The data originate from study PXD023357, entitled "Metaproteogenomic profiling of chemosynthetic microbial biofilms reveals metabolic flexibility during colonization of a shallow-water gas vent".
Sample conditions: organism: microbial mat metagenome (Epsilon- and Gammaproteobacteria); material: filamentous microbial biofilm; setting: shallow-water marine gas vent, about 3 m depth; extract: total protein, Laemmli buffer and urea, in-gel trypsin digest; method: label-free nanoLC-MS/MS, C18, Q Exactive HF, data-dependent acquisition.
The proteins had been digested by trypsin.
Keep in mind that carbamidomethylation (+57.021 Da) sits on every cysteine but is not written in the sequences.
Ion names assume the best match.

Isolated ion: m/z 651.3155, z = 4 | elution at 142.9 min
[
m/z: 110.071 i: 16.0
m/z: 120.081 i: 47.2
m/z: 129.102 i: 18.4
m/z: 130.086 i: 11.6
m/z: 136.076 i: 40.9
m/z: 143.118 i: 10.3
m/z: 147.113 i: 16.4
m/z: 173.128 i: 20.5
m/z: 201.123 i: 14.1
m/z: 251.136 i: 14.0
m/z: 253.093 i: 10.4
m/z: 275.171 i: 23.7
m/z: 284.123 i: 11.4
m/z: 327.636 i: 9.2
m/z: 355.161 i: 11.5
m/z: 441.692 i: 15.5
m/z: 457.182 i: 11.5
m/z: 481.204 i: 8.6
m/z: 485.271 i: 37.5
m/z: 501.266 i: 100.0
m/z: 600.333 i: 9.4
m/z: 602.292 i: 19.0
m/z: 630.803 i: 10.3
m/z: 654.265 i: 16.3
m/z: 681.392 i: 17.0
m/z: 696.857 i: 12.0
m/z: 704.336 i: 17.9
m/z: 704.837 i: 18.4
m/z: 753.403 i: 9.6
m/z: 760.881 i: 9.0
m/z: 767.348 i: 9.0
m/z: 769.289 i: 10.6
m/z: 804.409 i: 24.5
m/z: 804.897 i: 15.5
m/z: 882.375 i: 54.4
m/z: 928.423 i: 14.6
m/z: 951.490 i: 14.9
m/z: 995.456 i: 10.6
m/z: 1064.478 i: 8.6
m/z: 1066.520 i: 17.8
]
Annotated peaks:
110.071  immonium H
120.081  immonium F
129.102  y1-H2O
130.086  y1-NH3
147.113  y1
201.123  y2-NH3
251.136  y5 2+
253.093  internal-HD
275.171  y3
284.123  internal-PEG
327.636  b5 2+
355.161  internal-PEGA
441.692  b7 2+
457.182  internal-FGHD
481.204  internal-HDLD
501.266  y5
600.333  y6
602.292  y11 2+
630.803  y12 2+
654.265  b5
704.336  y13 2+
704.837  y13 2+ 13C
760.881  y14 2+
767.348  b6
882.375  b7
928.423  b16 2+
951.490  y9
995.456  b8
1064.478  b9-H2O
1066.520  y10
Rank 1: LCQHDLDISIFGHDFGFVPEGAK (secure)
Modifications: only the fixed ones | Molecular formula: C118H172N30O35S | Precursor error: +0.3 ppm | Bond coverage: 15 of 22 | Observed mass: 2601.233 Da